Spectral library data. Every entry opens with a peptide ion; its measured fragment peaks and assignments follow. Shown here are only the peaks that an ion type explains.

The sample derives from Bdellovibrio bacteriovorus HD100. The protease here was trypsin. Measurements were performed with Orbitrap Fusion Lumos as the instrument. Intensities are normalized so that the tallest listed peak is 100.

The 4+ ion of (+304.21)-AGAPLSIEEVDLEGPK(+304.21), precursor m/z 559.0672
274.690 43 y2++
305.215 17 tag ion
433.273 17 b2
451.320 53 y1
504.311 100 b3
548.374 38 y2
605.393 33 y3
714.447 14 b5
734.440 14 y4
783.470 35 b6-H2O
801.480 21 b6
Conf.: 99%

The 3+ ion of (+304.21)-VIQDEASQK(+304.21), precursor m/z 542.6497
216.097 7 int(SQ)
227.066 8 int(DE-H2O)
244.092 13 int(QD)
245.076 21 int(DE)
281.678 11 y2-NH3++
305.214 14 tag ion
316.113 5 int(DEA)
325.195 6 y3-NH3++
357.176 13 int(IQD)
376.287 13 a1
404.282 100 b1
451.319 94 y1
489.369 4 a2
517.366 89 b2
561.367 5 y2-H2O
562.350 26 y2-NH3
579.377 28 y2
617.429 3 a3
645.424 45 b3
648.399 3 y3-H2O
649.381 5 y3-NH3
666.409 42 y3
719.436 3 y4-H2O
720.422 3 y4-NH3
737.447 13 y4
743.423 5 b4-NH3
760.451 72 b4
848.477 1 y5-H2O
861.502 6 a5
872.470 3 b5-NH3
889.492 26 b5
932.540 2 a6
960.532 7 b6
963.501 1 y6-H2O
981.513 1 y6
1019.567 1 a7
1029.552 3 b7-H2O
1047.559 2 b7
Conf.: 99%

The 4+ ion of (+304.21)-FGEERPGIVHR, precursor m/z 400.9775
110.071 23 immonium H
120.081 87 immonium F
175.119 57 y1
206.127 7 y3++
286.152 7 int(ER)
294.167 8 y2-H2O
295.151 14 y2-NH3
305.214 100 tag ion
311.184 6 int(RPG)
312.178 84 y2
339.708 6 y6++
411.246 54 y3
417.757 17 y7++
424.289 18 a1
440.226 12 int(ERPG)
452.284 33 b1
462.249 23 b5++
482.278 52 y8++
509.304 20 b2
539.286 79 b7++
546.799 23 y9++
575.310 72 y10++
638.347 10 b3
678.404 38 y6
767.386 6 b4
Conf.: 99%

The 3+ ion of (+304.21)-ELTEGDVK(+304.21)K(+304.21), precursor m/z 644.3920
305.214 43 tag ion
406.263 15 a1
434.256 83 b1
442.315 16 y2++
451.319 77 y1
491.848 98 y3++
547.340 47 b2
577.873 28 y5++
638.386 23 precursor-H2O+++
642.396 15 y6++
648.388 34 b3
692.917 29 y7++
740.925 43 b8++
749.459 60 y8++
777.432 41 b4
949.478 100 b6
982.690 14 y3
1048.545 26 b7
1154.741 19 y5
Conf.: 99%